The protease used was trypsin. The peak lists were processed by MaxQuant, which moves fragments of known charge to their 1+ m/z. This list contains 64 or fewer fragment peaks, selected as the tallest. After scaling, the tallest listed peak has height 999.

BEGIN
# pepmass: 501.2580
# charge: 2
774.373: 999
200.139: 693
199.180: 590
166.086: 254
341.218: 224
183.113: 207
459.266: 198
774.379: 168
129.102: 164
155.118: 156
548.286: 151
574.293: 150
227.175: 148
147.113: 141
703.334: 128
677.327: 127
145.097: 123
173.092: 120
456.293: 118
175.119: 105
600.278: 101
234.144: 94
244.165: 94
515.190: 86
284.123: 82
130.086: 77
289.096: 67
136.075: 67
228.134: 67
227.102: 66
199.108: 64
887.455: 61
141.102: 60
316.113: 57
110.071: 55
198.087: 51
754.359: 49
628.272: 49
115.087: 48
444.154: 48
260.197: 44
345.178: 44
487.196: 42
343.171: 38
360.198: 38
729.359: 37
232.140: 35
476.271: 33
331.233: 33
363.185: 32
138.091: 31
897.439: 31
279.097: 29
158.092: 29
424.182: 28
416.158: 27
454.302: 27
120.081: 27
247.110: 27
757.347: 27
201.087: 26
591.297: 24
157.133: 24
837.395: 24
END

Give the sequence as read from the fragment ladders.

The precursor at m/z 501.2580 with charge 2+ has a neutral mass of 1000.501 Da.

y ladder from the C-terminus, baseline water + proton = 19.018:
y1 147.113: +128.095 = K
y2 260.197: +113.084 = L/I
y3 331.233: +71.036 = A
y5 548.286: +217.053 = possibly C(+57.02) + G (order not shown)
y6 677.327: +129.041 = E
y7 774.379: +97.052 = P
y8 887.455: +113.076 = L/I
Remainder from the last y ion to MH+: 114.05 = N

Sequence with mass gaps: NLPE(217.053 Da)ALK. I and L are not distinguished.

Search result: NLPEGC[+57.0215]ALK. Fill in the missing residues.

Gap 217.053 -> GC[+57.0215] (217.052)
Its calculated mass is 1000.501 Da, and the precursor gives 1000.501.

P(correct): 99%
Matched peaks: 129.102 y1-H2O | 130.086 y1-NH3 | 147.113 y1 | 200.139 a2 | 228.134 b2 | 260.197 y2 | 284.123 internal PEG | 289.096 internal GC[+57.0215]A | 331.233 y3 | 444.154 internal PEGC[+57.0215] | 515.190 internal PEGC[+57.0215]A | 548.286 y5 | 628.272 internal PEGC[+57.0215]AL | 677.327 y6 | 757.347 y7-NH3 | 774.379 y7 | 837.395 b8-H2O | 887.455 y8